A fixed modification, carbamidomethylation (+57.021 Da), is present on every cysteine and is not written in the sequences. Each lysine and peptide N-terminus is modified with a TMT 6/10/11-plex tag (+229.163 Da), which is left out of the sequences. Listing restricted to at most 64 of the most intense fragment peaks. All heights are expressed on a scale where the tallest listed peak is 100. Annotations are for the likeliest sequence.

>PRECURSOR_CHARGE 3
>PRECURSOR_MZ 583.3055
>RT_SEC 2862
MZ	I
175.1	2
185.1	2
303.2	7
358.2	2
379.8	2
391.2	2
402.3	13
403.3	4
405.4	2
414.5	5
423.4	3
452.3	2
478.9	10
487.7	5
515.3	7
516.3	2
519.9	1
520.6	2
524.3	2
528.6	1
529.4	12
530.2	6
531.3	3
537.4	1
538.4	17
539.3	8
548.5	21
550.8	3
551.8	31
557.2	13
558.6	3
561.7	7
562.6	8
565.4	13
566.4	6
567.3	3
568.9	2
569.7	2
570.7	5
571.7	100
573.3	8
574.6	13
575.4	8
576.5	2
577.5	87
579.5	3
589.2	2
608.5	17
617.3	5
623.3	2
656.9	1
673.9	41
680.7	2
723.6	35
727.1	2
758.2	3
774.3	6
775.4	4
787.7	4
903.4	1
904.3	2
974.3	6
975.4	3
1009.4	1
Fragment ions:
m/z 175.1: y1
m/z 303.2: y2
m/z 402.3: y3
m/z 515.3: y4
m/z 774.3: y7
m/z 758.2: b5
m/z 974.3: b7
m/z 538.4: b8++
m/z 617.3: b10++
m/z 673.9: b11++
m/z 723.6: b12++
m/z 787.7: b13++
m/z 478.9: b7-H2O++
m/z 529.4: b8-H2O++
m/z 608.5: b10-H2O++
m/z 577.5: p-H2O+++
m/z 403.3: y3 isotope
m/z 516.3: y4 isotope
m/z 975.4: b7 isotope
Call: QPSDTSETTGLVQR
Match probability: 99%
Runners-up: -
PTMs: only the fixed ones
Formula: C69[13C]4H123N20[15N]O28
Calculated monoisotopic mass: 1746.8951 Da
Precursor error: -0.2 ppm
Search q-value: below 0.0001
Protein's organism: Mus musculus
Measured neutral mass: 1746.895 Da

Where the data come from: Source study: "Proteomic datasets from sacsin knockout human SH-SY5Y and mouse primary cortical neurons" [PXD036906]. The sample material stems from Mus musculus. Cleavage enzyme: trypsin. Precursor fragmentation: CID. Fragments were measured at unit resolution, so match them within 0.5 m/z.